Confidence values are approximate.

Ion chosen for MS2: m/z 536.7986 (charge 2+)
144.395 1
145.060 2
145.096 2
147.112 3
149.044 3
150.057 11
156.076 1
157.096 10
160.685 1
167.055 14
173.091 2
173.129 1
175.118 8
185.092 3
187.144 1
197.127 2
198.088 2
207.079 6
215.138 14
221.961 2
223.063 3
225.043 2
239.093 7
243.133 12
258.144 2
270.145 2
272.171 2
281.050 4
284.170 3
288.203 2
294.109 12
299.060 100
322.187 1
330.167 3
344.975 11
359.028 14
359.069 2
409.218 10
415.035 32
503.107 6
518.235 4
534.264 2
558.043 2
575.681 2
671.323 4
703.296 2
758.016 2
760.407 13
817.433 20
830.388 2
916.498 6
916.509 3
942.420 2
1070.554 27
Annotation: 817.43 (y7), 760.41 (y6), 409.22 (y7^2), 157.10 (b2), 916.50 (y8), 147.11 (y1), 284.17 (y2)
Peptide: GVVGPELHHK (prob. 0.99)
Calculated monoisotopic mass: 1071.5825 Da; Bonds covered: 5 of 9; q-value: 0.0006; From protein: Plectin (PLEC, Q15149); Organism: Homo sapiens; Neutral mass: 1071.583 Da

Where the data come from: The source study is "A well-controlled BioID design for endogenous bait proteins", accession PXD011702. The sample was taken from Homo sapiens. Recorded for this sample: strain: HCT116; material: cells; treatment: doxorubicin and biotin; dose: doxorubicin 1 µM; biotin 50 µM; time: 24 h; medium: McCoy's 5A with dialyzed FBS; extract: streptavidin enrichment of biotinylated proteins. Peptides were generated by digestion with trypsin. Instrument = Q Exactive. The software merged each recognised isotope cluster into one peak at charge 1.